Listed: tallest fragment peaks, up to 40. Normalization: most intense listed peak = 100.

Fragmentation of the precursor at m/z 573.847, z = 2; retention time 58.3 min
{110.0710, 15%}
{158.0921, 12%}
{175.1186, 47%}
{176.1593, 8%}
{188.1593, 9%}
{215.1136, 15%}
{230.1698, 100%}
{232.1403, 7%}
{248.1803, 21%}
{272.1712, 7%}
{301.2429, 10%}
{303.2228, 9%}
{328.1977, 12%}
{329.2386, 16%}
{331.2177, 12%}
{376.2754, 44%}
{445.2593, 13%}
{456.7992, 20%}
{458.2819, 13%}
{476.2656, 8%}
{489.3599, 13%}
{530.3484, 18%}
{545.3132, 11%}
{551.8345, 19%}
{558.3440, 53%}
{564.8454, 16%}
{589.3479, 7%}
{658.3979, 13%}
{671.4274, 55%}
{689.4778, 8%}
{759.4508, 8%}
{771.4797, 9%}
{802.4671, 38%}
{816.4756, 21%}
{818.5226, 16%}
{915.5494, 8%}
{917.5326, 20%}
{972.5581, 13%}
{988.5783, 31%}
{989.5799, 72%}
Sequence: (tmt)-TGGIIMLGR
Estimated probability: 99%
Modified residues: a TMT 6/10/11-plex tag on the N-terminus
Molecular formula: C47[13C]4H92N13[15N]O13S
Calculated monoisotopic mass: 1145.6794 Da
Backbone bonds with an ion: 8 of 8
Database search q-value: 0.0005
Protein match: Acetoacetyl-CoA synthetase (Aacs, Q9D2R0)
Measured neutral mass: 1145.679 Da
Fragment matches: y1 175.1186; y2 232.1403; y4 476.2656; y5 589.3479; y7 759.4508; y8 816.4756; b1 331.2177; b3 445.2593; b4 558.3440; b5 671.4274; b6 802.4671; b7 915.5494; y1-NH3 158.0921; y2-NH3 215.1136; y3-NH3 328.1977; a1 303.2228; a4 530.3484; parent-H2O(2+) 564.8454; intact tag 230.1698

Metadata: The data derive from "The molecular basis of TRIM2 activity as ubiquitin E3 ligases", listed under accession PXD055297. Organisms in this study: Homo sapiens and Mus musculus. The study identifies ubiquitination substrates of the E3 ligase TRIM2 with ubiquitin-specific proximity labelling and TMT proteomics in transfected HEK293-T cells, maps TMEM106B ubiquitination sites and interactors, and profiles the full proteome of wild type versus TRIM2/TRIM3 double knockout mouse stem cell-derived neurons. Lysis, reduction/alkylation, SP3 trypsin digestion, TMT isobaric labelling, pooling, offline high pH reversed-phase fractionation; nanoLC C18 with DDA on Orbitrap Fusion Lumos, positive mode. Recorded for this sample: method: TMT isobaric labelling, high pH reversed-phase fractionation, nanoLC-MS/MS DDA; fraction: fraction 3. Protease for the digest: trypsin. Ions fragmented via HCD.